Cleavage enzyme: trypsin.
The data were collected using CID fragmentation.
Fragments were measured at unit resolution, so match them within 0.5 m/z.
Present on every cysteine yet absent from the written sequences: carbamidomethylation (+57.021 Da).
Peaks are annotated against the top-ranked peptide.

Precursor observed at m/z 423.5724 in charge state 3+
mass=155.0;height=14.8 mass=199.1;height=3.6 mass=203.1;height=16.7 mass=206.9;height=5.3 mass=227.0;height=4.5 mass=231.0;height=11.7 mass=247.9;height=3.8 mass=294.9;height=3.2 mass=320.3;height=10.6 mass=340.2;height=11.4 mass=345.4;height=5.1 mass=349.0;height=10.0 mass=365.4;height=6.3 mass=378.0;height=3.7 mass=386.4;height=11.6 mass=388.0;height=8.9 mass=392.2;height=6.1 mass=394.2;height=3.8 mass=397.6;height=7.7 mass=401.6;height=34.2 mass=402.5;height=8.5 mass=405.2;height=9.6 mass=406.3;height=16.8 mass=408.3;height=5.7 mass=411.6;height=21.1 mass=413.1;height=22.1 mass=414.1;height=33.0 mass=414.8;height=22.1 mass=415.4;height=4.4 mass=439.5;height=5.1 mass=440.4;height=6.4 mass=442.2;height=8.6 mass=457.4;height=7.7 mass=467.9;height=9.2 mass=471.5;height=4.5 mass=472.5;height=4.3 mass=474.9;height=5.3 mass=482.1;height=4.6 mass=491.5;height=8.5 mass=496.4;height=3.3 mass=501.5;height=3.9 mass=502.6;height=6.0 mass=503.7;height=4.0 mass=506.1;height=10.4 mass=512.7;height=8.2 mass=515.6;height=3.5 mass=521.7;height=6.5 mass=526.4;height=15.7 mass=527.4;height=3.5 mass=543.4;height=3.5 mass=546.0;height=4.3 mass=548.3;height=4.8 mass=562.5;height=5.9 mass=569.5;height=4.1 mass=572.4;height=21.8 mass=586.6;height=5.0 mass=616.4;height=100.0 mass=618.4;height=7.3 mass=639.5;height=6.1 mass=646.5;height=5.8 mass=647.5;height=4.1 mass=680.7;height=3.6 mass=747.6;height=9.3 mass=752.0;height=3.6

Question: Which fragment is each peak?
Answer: 386.4 y3 +NPR | 457.4 y4 +A | 572.4 y5 +D | 401.6 y7²⁺ +TQ | 340.2 b3 +LII | 442.2 b8²⁺

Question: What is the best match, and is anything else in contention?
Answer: LIIQTQDANPR [99%]

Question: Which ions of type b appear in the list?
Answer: b3 and b8.

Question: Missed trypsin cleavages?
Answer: Count: 0.

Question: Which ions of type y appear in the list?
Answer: y3, y4, y5 and y7.

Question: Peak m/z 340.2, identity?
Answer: You are looking at b3 at m/z 340.2, which corresponds to the first 3 residues (LII), charge 1+.